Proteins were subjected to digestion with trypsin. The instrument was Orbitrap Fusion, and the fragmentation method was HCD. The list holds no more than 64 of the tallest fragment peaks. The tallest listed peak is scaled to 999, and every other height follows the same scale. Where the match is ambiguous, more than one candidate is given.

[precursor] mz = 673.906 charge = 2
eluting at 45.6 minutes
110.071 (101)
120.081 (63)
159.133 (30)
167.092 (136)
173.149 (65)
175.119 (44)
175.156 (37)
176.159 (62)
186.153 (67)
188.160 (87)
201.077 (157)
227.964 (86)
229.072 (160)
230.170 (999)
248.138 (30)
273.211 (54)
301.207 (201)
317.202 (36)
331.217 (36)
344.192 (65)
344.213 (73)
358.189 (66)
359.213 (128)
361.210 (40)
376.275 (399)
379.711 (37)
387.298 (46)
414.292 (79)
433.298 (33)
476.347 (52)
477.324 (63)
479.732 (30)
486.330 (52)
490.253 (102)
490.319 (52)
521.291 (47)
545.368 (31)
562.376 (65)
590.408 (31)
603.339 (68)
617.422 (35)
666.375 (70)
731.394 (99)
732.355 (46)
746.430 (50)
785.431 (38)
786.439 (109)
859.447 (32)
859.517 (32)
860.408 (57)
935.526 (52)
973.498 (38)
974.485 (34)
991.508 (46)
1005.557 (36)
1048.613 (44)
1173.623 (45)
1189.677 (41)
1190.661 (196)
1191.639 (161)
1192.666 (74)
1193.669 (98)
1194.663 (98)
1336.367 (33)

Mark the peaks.
376.275 [y1], 562.376 [y3], 301.207 [b1], 414.292 [b2], 785.431 [b6], 273.211 [a1], 230.170 [cleaved tag]

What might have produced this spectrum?
[+229.1629]-ALAGQDSVK[+229.1629] [strong]

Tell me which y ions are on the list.
y1 and y3.

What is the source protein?
Armadillo repeat-containing protein 6 homolog (CG5721, Q7K486), residues 315 to 323.

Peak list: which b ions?
b1, b2 and b6.

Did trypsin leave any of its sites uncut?
No missed cleavages.